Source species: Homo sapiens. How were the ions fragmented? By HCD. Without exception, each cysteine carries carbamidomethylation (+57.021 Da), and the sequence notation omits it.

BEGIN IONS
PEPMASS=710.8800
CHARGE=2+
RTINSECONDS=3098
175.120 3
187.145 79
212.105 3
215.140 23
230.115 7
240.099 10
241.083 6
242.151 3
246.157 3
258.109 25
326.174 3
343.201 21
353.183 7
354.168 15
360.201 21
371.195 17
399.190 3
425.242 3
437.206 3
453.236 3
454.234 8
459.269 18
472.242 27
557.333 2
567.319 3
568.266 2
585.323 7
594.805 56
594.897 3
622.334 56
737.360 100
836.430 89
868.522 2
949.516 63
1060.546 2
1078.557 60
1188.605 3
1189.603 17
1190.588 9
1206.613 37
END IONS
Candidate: TIQELVDYVNAR
P(correct): 0.99
Mods: none
Elemental formula: C62H101N17O21
Calculated monoisotopic mass: 1419.7358 Da
Matched intensity: 92%
Cleavages seen: 10 of 11
Measured neutral mass: 1419.745 Da
Fragment ions:
175.120: y1
187.145: a2
215.140: b2
230.115: internal QE-CO
240.099: internal QE-H2O
242.151: internal IQ
246.157: y2
258.109: internal QE
326.174: b3-NH3
343.201: b3
353.183: internal IQE-H2O
360.201: y3
371.195: internal IQE
454.234: b4-H2O
459.269: y4
472.242: b4
557.333: a5
567.319: b5-H2O
585.323: b5
594.805: y10-H2O++
622.334: y5
737.360: y6
836.430: y7
949.516: y8
1060.546: y9-H2O
1078.557: y9
1188.605: y10-H2O
1206.613: y10